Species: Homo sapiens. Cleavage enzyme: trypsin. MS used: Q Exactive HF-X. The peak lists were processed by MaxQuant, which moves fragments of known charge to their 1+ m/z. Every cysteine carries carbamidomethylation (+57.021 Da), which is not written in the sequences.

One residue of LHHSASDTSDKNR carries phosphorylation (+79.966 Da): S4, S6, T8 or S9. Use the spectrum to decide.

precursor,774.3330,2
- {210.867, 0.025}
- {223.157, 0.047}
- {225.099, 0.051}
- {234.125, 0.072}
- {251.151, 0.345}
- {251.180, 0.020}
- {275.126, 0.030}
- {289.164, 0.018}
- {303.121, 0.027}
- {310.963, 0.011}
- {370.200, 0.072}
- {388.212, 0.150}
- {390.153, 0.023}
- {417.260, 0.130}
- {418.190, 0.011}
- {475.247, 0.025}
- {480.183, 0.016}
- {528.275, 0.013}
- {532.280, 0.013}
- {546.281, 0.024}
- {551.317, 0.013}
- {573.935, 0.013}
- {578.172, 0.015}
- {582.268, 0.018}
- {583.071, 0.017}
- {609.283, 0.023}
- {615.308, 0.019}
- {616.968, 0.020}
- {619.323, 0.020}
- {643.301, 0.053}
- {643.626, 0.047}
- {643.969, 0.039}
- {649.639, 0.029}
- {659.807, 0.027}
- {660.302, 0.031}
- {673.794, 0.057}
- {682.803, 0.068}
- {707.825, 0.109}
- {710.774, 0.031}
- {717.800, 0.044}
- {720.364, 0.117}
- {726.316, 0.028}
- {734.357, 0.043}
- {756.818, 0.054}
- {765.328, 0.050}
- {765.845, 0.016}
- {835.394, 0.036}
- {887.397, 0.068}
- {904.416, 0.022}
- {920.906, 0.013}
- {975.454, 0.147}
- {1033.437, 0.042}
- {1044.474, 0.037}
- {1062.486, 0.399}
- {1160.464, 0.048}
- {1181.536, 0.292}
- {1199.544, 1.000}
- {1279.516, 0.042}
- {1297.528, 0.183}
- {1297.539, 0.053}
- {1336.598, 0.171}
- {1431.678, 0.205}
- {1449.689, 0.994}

What is seen for b4 at 475.247 and b5 at 546.281 fits S6 and does not fit S4. A fit to y6 at 720.364 and y7 at 835.394 is obtained with S6 and not with T8. Placement on S6 fits y5 at 619.323, y6 at 720.364 and y7 at 835.394; placement on S9 does not. The site of modification is S6; the peptide is LHHSAS[+79.9663]DTSDKNR.

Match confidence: confident, 99%
Ion assignments:
ion	m/z
y11-H3PO4	1199.54
y10-H3PO4	1062.49
b2	251.15
y11	1297.53
y12-H3PO4	1336.60
b3	388.21
y9-H3PO4	975.45
y3	417.26
y6	720.36
b3-H2O	370.20
internal-HS	225.10
prec-H2O++	765.33
y10	1160.46
a2	223.16
y12++	717.80
b10-H3PO4	1033.44
y11-H2O	1279.52
y7	835.39
internal-HH	275.13
b4	475.25
b5	546.28
y8-H3PO4	904.42
y5	619.32
b6-H3PO4	615.31
y2	289.16
b5-H2O	528.28
y4	532.28